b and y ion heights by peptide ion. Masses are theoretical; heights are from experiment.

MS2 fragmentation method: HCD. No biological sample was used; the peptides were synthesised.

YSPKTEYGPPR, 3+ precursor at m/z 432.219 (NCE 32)
819.400/100.0 "y7"
426.246/62.3 "y4"
589.309/45.3 "y5"
522.777/34.5 "y9 2+"
474.251/28.7 "y8 2+"
369.224/28.1 "y3"
718.352/26.6 "y6"
251.103/22.0 "b2"
272.172/19.3 "y2"
566.293/17.6 "y10 2+"
947.495/17.4 "y8"
175.119/14.4 "y1"
185.116/7.5 "y3 2+"
706.341/3.6 "b6"
213.627/2.5 "y4 2+"
476.250/0.8 "b4"
577.298/0.8 "b5"
463.716/0.7 "b8 2+"

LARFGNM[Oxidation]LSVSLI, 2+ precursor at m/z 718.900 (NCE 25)
596.811/100.0 "b11 2+"
1105.582/83.9 "b10"
1192.614/51.2 "b11"
245.186/48.6 "y2"
653.353/38.8 "b12 2+"
503.761/33.6 "b9 2+"
919.482/30.8 "b8"
1006.514/25.3 "b9"
332.218/21.3 "y3"
553.295/19.3 "b10 2+"
460.245/19.0 "b8 2+"
132.102/13.3 "y1"
403.703/11.9 "b7 2+"
1305.698/11.7 "b12"
806.398/9.3 "b7"
341.230/7.7 "b3"
431.286/6.3 "y4"
662.358/4.6 "y12 2+"
185.128/3.4 "b2"

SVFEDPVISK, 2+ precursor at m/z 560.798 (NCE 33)
543.350/100.0 "y5"
934.488/89.9 "y8"
658.377/47.5 "y6"
187.108/44.5 "b2"
787.420/39.8 "y7"
347.229/28.6 "y3"
234.145/21.7 "y2"
147.113/7.5 "y1"
467.748/6.0 "y8 2+"
334.176/4.4 "b3"
446.297/3.3 "y4"
675.298/1.5 "b6"
463.219/1.0 "b4"
1033.556/1.0 "y9"

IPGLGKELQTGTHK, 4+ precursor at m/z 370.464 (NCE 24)
455.921/100.0 "y13 3+"
634.852/27.1 "y12 2+"
147.113/16.9 "y1"
543.289/13.3 "y5"
549.799/10.7 "y10 2+"
606.341/8.4 "y11 2+"
442.241/7.9 "y4"
348.208/5.4 "b7 2+"
211.144/2.7 "b2"
423.570/2.4 "y12 3+"
671.347/2.3 "y6"
598.338/1.6 "b12 2+"
268.166/1.5 "b3"

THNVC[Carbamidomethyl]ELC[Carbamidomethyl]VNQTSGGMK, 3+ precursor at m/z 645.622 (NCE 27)
822.377/100.0 "y8"
741.298/65.2 "b6"
854.383/53.9 "b7"
921.446/43.2 "y9"
580.276/42.1 "y6"
1081.476/35.1 "y10"
1014.413/31.5 "b8"
371.153/28.2 "b6 2+"
479.228/23.1 "y5"
708.334/19.9 "y7"
452.225/17.6 "b4"
392.196/14.4 "y4"
507.710/12.9 "b8 2+"
353.157/12.3 "b3"
239.114/12.1 "b2"

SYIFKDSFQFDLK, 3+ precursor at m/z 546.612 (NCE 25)
694.366/100.0 "y11 2+"
637.824/46.4 "y10 2+"
251.103/31.2 "b2"
564.290/16.4 "y9 2+"
260.197/15.2 "y2"
999.478/10.4 "y8"
522.292/8.5 "y4"
650.351/7.0 "y5"
364.187/4.8 "b3"
1127.573/4.3 "y9"
775.898/4.1 "y12 2+"
884.451/3.9 "y7"
147.113/3.0 "y1"
841.409/2.3 "b7"
375.224/2.0 "y3"
797.419/1.9 "y6"
754.377/1.1 "b6"
988.477/1.0 "b8"
325.679/0.7 "y5 2+"
399.213/0.4 "y6 2+"
511.255/0.4 "b4"
1274.642/0.3 "y10"
261.650/0.2 "y4 2+"

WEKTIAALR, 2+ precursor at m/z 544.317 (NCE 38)
644.409/100.0 "y6"
772.504/60.9 "y7"
175.119/48.1 "y1"
543.361/42.6 "y5"
430.277/34.9 "y4"
901.547/33.4 "y8"
359.240/9.2 "y3"
316.129/7.2 "b2"
386.756/5.5 "y7 2+"
288.203/4.7 "y2"
545.272/3.8 "b4"
451.277/1.2 "y8 2+"

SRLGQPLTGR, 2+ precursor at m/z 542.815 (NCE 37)
543.325/100.0 "y5"
542.305/25.8 "b5"
841.489/14.1 "y8"
728.405/13.1 "y7"
175.119/9.5 "y1"
244.140/5.5 "b2"
414.246/4.4 "b4"
752.441/4.1 "b7"
320.182/3.4 "b6 2+"
232.140/2.5 "y2"
333.188/2.4 "y3"
499.299/2.2 "y9 2+"
910.510/2.2 "b9"
671.383/1.8 "y6"
853.489/1.6 "b8"
427.248/1.2 "b8 2+"
446.272/1.2 "y4"
271.656/1.1 "b5 2+"
272.166/0.9 "y5 2+"
357.224/0.9 "b3"
639.357/0.6 "b6"
376.724/0.5 "b7 2+"

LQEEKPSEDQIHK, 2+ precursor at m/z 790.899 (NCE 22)
953.469/100.0 "y8"
717.847/81.3 "b12 2+"
500.235/41.5 "b4"
670.328/33.7 "y11 2+"
628.330/30.3 "b5"
284.172/28.9 "y2"
1056.484/27.6 "b9"
525.314/26.9 "y4"
242.150/26.0 "b2"
371.193/20.5 "b3"
1081.564/20.0 "y9"
734.357/13.0 "y12 2+"
1339.649/12.7 "y11"
640.341/12.3 "y5"
1210.606/9.1 "y10"
605.807/9.1 "y10 2+"
397.256/6.8 "y3"
941.457/4.5 "b8"

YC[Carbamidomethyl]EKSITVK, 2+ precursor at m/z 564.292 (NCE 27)
482.760/100.0 "y8 2+"
804.483/91.8 "y7"
147.113/47.7 "y1"
324.101/45.4 "b2"
675.440/30.8 "y6"
981.471/25.9 "b8"
547.345/25.3 "y5"
964.513/24.2 "y8"
882.403/22.6 "b7"
246.181/20.7 "y2"
453.144/14.1 "b3"
347.229/13.0 "y3"
781.355/9.8 "b6"
441.705/5.4 "b7 2+"
668.271/5.1 "b5"
460.313/4.9 "y4"
581.239/4.1 "b4"
402.745/1.8 "y7 2+"
491.239/1.6 "b8 2+"

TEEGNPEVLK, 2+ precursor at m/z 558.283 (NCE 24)
885.468/100.0 "y8"
231.098/69.1 "b2"
756.425/34.3 "y7"
585.361/28.4 "y5"
360.140/12.0 "b3"
260.197/6.3 "y2"
531.205/5.7 "b5"
699.404/5.4 "y6"
147.113/5.0 "y1"
1014.510/3.1 "y9"
359.265/3.0 "y3"
507.759/3.0 "y9 2+"
856.368/2.3 "b8"
443.237/2.2 "y8 2+"
417.162/2.1 "b4"
969.452/1.3 "b9"
488.308/1.0 "y4"
757.300/0.7 "b7"
293.184/0.2 "y5 2+"

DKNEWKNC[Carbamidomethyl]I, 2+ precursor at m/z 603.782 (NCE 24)
546.269/100.0 "y8 2+"
963.435/95.3 "y7"
720.350/81.1 "y5"
244.129/80.3 "b2"
538.235/77.8 "b8 2+"
534.270/63.1 "y4"
292.133/53.7 "y2"
487.215/52.2 "b4"
406.175/35.4 "y3"
673.294/35.4 "b5"
849.392/32.8 "y6"
801.389/32.3 "b6"
358.172/27.5 "b3"
915.432/14.1 "b7"
132.102/10.4 "y1"
458.220/8.9 "b7 2+"
1075.463/1.9 "b8"

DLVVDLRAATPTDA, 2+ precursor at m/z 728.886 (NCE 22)
403.182/100.0 "y4"
1054.589/83.4 "b10"
504.230/47.0 "y5"
953.541/44.4 "b9"
328.187/23.6 "b3"
229.118/21.2 "b2"
1129.585/20.8 "y11"
1030.516/16.7 "y10"
684.362/5.6 "b13 2+"
427.255/5.4 "b4"
205.082/5.1 "y2"
802.405/4.8 "y8"
811.467/4.4 "b7"
915.489/4.1 "y9"
1252.690/4.1 "b12"
1228.653/4.0 "y12"
614.830/3.5 "y12 2+"
646.304/3.0 "y7"
882.504/2.9 "b8"
655.366/2.6 "b6"
542.282/2.2 "b5"
306.130/2.1 "y3"
565.296/1.9 "y11 2+"
626.848/1.8 "b12 2+"